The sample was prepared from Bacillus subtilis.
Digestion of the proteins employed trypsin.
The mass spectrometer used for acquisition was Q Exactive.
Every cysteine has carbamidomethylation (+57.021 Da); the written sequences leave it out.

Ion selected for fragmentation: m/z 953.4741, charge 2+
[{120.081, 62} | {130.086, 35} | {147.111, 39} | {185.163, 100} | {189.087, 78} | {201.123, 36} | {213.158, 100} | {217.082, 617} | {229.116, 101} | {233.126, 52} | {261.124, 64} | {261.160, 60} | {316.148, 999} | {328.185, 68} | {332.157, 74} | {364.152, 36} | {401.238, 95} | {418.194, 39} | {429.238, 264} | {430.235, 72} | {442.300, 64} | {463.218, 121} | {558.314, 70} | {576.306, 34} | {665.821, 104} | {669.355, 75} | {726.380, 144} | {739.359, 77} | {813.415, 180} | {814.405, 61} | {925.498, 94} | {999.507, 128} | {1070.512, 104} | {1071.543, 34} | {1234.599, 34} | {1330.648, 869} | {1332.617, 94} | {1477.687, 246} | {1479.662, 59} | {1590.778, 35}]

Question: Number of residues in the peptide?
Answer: 16 residues.

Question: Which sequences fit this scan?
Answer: SEVIFPYAWSGPYYVK
Probability correct: 99%

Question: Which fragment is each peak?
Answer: 120.08 = imm. F, 130.09 = y1-NH3, 147.11 = y1, 185.16 = int VI-CO, 189.09 = a2, 201.12 = int EV-CO, 213.16 = int VI, 217.08 = b2, 229.12 = int EV, 233.13 = int PY-CO, 261.12 = int PY, 261.16 = int IF, 316.15 = b3, 332.16 = int PYA, 401.24 = a4, 429.24 = b4, 576.31 = b5, 665.82 = y11^2+, 669.36 = y5, 726.38 = y6, 739.36 = y12^2+, 813.42 = y7, 999.51 = y8, 1070.51 = y9, 1330.65 = y11, 1477.69 = y12, 1590.78 = y13

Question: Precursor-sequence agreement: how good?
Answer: The error is -0.7 ppm, given a calculated m/z of 953.4747.

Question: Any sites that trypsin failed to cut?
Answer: No.

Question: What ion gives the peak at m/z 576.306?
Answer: m/z 576.306, ion b5, the first 5 residues (SEVIF), charge 1+.